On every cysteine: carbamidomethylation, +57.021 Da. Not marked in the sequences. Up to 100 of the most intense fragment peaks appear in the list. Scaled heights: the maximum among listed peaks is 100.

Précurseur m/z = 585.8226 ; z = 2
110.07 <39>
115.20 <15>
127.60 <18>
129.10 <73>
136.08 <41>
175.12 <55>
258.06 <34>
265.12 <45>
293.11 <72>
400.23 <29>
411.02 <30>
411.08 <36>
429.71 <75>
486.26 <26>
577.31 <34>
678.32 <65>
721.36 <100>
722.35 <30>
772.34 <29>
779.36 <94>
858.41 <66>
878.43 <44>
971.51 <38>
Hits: {"KALHGYTPQR": "confident"}
PTMs: none | Elemental formula: C52H83N17O14 | Calculated mass: 1169.6305 Da | Precursor error: +0.1 ppm | Explained intensity: 50% | Precursor neutral mass: 1169.631 Da | Order not fixed by the main ion series: K1-A2, G5-T7, P8-Q9
Annotated peaks:
imm. H	110.07
imm. Y	136.08
y1	175.12
YT internal	265.12
y3	400.23
y7^2	429.71
y8^2	486.26
p-17^2	577.31
y6	721.36
y7	858.41
y8	971.51

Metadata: The origin of the sample is Vibrio cholerae O1 biovar El Tor str. N16961. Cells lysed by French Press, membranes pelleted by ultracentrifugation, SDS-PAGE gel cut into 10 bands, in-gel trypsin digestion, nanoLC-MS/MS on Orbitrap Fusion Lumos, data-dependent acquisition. Proteins were proteolysed with trypsin. The mass spectrometer used for acquisition was Orbitrap Fusion Lumos.